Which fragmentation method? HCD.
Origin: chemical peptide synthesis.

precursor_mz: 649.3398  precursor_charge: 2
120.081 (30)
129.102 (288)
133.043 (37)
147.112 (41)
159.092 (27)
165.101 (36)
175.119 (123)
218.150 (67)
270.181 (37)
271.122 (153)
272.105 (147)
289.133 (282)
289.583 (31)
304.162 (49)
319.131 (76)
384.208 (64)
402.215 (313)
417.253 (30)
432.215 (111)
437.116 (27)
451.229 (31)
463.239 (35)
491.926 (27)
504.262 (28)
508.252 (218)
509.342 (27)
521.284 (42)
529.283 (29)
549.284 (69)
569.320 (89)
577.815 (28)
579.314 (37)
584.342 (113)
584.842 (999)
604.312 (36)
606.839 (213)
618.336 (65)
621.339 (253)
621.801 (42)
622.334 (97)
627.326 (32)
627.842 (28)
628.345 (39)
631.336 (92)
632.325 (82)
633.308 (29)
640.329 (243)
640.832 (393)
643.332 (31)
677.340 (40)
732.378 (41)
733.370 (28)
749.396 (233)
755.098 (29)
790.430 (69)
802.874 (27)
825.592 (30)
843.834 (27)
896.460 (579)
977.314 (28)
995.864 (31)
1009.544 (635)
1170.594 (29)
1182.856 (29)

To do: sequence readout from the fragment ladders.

The neutral mass calculated from the precursor m/z 649.3398 and charge 2+ is 1296.665 Da.

With water plus a proton (19.018) as the starting point, the y ladder from the C-terminus reads:
y1 175.119: +156.101 = R
y2 304.162: +129.043 = E
y3 451.229: +147.067 = F
y4 508.252: +57.023 = G
y5 621.339: +113.087 = L/I
y6 749.396: +128.057 = Q
y7 896.460: +147.064 = F
y8 1009.544: +113.084 = L/I
Gap between the last y ion and the whole peptide (MH+): 288.13 = a gap that could be C(+57.02) + K

b ions, from the N-terminus, starting at a proton (1.007):
b2 289.133: +288.126 = a gap that could be C(+57.02) + K
b3 402.215: +113.082 = L/I
b4 549.284: +147.069 = F
b5 677.340: +128.056 = Q
b6 790.430: +113.090 = L/I

From these steps alone: <288.126>LFQLGFER. Any L could be I.

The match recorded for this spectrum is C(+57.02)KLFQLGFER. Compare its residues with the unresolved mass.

288.126 = C(+57.02)K (calculated 288.126)
Its calculated mass is 1296.665 Da, and the precursor gives 1296.665.

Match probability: 99%
Labelled peaks: Imm-F at 120.081, a1 at 133.043, y1 at 175.119, b2-H2O at 271.122, b2-NH3 at 272.105, b2 at 289.133, y2 at 304.162, b3-H2O at 384.208, b3 at 402.215, y3 at 451.229, y4 at 508.252, b4 at 549.284, y9++ at 569.320, y5-NH3 at 604.312, y5 at 621.339, p-H2O++ at 640.329, p-NH3++ at 640.832, b5 at 677.340, y6 at 749.396, b6 at 790.430, y7 at 896.460, y8 at 1009.544